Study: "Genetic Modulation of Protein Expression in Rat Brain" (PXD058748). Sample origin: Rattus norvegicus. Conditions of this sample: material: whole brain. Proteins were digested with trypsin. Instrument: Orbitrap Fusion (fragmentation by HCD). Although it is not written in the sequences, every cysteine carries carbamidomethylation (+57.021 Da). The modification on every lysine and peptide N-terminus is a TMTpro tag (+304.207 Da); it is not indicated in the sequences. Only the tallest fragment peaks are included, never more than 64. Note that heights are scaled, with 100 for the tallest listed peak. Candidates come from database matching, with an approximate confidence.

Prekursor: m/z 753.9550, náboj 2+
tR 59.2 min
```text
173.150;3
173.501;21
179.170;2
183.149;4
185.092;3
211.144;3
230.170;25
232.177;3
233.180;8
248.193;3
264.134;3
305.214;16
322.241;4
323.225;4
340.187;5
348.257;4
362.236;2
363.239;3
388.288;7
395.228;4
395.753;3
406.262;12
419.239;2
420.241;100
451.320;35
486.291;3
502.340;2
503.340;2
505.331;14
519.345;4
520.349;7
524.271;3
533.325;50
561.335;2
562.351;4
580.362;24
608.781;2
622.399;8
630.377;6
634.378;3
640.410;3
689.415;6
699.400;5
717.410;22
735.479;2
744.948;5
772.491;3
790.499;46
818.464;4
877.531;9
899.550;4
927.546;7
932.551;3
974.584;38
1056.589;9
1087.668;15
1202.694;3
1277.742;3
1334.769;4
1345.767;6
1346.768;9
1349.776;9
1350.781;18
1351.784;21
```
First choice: DLPSPIEK, probability 0.99
Modifications: only the fixed ones
Theoretical neutral mass: 1505.8950 Da
Matched intensity: 67%
Observed mass: 1505.895 Da
Stretches of unproven order: P5-I6
Fragment annotation: [(451.320, "y1"), (580.362, "y2"), (790.499, "y4"), (395.753, "y4^2"), (877.531, "y5"), (974.584, "y6"), (1087.668, "y7"), (420.241, "b1"), (533.325, "b2"), (630.377, "b3"), (717.410, "b4"), (927.546, "b6"), (1056.589, "b7"), (562.351, "y2-H2O"), (772.491, "y4-H2O"), (699.400, "b4-H2O"), (505.331, "a2"), (689.415, "a4"), (899.550, "a6"), (744.948, "precursor-H2O^2"), (183.149, "internal LP-CO"), (185.092, "internal PS"), (211.144, "internal LP"), (340.187, "internal PIE"), (395.228, "internal LPSP"), (524.271, "internal PSPIE"), (305.214, "tag ion")]